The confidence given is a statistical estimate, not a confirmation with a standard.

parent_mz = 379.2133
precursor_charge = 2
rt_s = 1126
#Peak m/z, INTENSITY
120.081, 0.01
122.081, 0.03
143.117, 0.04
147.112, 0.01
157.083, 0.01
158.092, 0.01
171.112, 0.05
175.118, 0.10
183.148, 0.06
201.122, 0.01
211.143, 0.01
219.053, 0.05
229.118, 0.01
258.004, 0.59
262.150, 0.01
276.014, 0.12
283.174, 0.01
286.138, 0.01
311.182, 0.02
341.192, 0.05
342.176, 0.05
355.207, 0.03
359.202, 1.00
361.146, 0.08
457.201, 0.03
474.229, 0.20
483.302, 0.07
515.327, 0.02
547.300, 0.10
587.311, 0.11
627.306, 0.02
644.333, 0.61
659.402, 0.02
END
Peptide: LGIDPSR
Reliability: secure
Elemental formula: C32H56N10O11 | Precursor error: -1.3 ppm | Intensity explained: 65% | Bond coverage: 6 of 6 | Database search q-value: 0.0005 | Observed mass: 756.412 Da | Order not shown by the fragments: none
What each peak is: 143.117 a2, 158.092 y1-NH3, 171.112 b2, 175.118 y1, 201.122 int(ID-CO), 229.118 int(ID), 262.150 y2, 286.138 int(GID), 341.192 y3-H2O, 342.176 y3-NH3, 359.202 y3, 457.201 y4-NH3, 474.229 y4, 587.311 y5, 627.306 y6-NH3, 644.333 y6

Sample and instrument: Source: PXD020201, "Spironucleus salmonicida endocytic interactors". This one is from Spironucleus salmonicida. Recorded for this sample: extract: native anti-HA co-immunoprecipitation eluate. Proteolytic enzyme: trypsin. The mass spectrometer was Orbitrap Fusion Lumos.